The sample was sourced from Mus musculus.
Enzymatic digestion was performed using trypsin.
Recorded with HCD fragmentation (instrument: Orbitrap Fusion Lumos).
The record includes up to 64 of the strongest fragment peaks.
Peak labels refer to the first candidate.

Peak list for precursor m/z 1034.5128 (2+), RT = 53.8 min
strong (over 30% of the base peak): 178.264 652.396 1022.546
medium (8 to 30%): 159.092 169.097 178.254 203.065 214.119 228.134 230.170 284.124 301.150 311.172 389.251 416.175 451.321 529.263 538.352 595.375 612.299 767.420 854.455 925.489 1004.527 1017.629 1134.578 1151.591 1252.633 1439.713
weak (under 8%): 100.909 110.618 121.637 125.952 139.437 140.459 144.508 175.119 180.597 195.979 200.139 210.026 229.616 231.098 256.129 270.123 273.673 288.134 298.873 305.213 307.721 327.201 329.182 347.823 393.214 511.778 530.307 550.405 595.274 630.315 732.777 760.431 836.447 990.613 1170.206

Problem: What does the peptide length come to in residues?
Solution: Residue count: 17.

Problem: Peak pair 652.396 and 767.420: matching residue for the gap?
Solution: The residue mass of aspartate (D) is 115.027, which matches the gap of 115.024.

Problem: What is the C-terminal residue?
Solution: Lysine, symbol K.

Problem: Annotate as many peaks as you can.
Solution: 451.32 [y1+ +K(tmtpro)], 538.35 [y2+ +S], 595.38 [y3+ +G], 652.40 [y4+ +G], 767.42 [y5+ +D], 854.46 [y6+ +S], 925.49 [y7+ +A], 1022.55 [y8+ +P], 511.78 [y8++], 1151.59 [y9+ +E], 1252.63 [y10+ +T], 203.07 [b2+ +DS], 416.18 [b4+ +VN], 529.26 [b5+ +L], 630.32 [b6+ +T], 836.45 [y6-H2O+], 1004.53 [y8-H2O+], 284.12 [b3-H2O+], 612.30 [b6-H2O+], 169.10 [int PA], 200.14 [int NL-CO], 214.12 [int VN], 228.13 [int NL], 231.10 [int TE], 256.13 [int PAS], 270.12 [int TW-H2O], 288.13 [int TW], 301.15 [int SVN], 311.17 [int NLT-H2O], 327.20 [int VNL], 329.18 [int NLT], 159.09 [immonium W], 305.21 [cleaved tag]

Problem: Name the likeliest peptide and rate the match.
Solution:
  DSVNLTWTEPASDGGSK(tmtpro): near certain

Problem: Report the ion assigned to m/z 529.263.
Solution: Assignment for m/z 529.263: b5+, i.e. the first 5 residues (DSVNL), charge 1+.

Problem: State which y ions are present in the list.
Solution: y1, y2, y3, y4, y5, y6, y7, y8, y9 and y10.

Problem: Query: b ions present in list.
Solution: b2, b4, b5 and b6.

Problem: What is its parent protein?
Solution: Titin (Ttn, A2ASS6), residues 32925 to 32941.